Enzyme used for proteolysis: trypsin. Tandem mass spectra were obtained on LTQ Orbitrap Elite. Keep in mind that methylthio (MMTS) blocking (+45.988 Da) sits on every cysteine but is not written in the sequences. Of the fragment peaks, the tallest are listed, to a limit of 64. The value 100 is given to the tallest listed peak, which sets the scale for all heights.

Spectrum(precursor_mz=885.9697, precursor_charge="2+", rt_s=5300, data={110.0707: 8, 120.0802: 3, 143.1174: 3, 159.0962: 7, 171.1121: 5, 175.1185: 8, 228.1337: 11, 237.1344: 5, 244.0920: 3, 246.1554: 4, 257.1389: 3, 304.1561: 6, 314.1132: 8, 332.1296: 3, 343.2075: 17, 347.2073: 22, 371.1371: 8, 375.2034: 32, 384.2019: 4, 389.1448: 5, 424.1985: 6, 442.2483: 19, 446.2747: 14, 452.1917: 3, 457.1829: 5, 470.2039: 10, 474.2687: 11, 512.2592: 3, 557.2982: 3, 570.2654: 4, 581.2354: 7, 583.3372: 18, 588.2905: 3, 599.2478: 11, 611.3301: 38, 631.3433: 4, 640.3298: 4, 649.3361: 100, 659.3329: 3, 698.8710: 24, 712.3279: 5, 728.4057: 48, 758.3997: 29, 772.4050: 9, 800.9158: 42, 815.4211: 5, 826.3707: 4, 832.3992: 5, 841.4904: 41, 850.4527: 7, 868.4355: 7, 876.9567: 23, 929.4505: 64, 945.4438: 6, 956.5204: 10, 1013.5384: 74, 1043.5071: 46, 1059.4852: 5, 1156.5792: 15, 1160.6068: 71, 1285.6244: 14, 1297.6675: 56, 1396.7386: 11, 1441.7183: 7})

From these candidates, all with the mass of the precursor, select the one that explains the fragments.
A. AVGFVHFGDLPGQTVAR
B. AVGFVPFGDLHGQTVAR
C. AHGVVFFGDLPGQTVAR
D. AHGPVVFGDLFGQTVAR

It's A: AVGFVHFGDLPGQTVAR. Ion types: b and y; matched: 22 for A, 15 for B, 13 for C and 5 for D.

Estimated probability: 0.99
Peak labels: {"imm(H)": 110.0707, "imm(F)": 120.0802, "a2": 143.1174, "b2": 171.1121, "y1": 175.1185, "b3": 228.1337, "int. VH": 237.1344, "y2": 246.1554, "a4": 347.2073, "b4": 375.2034, "int. FVH": 384.2019, "y4": 446.2747, "int. HFGD": 457.1829, "b5": 474.2687, "a6": 583.3372, "b6": 611.3301, "y12-H2O^2+": 640.3298, "y12^2+": 649.3361, "y13^2+": 698.8710, "y7": 728.4057, "b7": 758.3997, "y14^2+": 772.4050, "y15^2+": 800.9158, "b8": 815.4211, "y8": 841.4904, "y16^2+": 850.4527, "precursor-H2O^2+": 876.9567, "y9": 956.5204, "y10": 1013.5384, "y11": 1160.6068, "y12": 1297.6675, "y13": 1396.7386}